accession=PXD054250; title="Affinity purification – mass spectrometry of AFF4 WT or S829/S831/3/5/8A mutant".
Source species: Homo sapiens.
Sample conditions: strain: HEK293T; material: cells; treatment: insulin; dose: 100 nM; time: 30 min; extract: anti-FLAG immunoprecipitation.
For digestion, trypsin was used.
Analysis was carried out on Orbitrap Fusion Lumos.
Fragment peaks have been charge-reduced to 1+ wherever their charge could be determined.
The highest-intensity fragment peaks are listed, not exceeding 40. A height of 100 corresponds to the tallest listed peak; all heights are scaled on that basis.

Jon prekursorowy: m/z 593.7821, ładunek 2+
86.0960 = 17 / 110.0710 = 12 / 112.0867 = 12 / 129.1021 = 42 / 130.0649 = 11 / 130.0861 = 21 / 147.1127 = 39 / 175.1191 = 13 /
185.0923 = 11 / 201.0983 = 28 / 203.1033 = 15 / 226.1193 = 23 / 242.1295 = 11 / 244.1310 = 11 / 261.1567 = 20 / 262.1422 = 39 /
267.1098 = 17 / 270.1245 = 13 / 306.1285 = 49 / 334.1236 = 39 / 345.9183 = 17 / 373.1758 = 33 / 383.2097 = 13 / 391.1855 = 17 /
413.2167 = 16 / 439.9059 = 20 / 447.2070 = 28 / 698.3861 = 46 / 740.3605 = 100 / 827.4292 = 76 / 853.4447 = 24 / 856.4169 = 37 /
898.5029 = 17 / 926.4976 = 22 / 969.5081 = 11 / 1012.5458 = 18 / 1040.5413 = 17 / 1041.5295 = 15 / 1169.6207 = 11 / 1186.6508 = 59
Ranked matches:
#1 M(ox)WIPTEHEK - 98%
Modified residues: oxidation on M1; Elemental formula: C53H79N13O16S; Monoisotopic mass: 1185.5488 Da; Protein: Dedicator of cytokinesis protein 4 (DOCK4, Q8N1I0); Protein positions: 1-9; Observed mass: 1185.550 Da
Explained peaks: 740.36: y6; 306.13: a2; 129.10: y1-H2O; 334.12: b2; 147.11: y1; 447.21: b3; 853.44: y7; 130.09: y1-NH3; 86.10: Imm-L/I; 413.22: y3; 270.12: b2-CH4SO; 383.21: b3-CH4SO; 110.07: Imm-H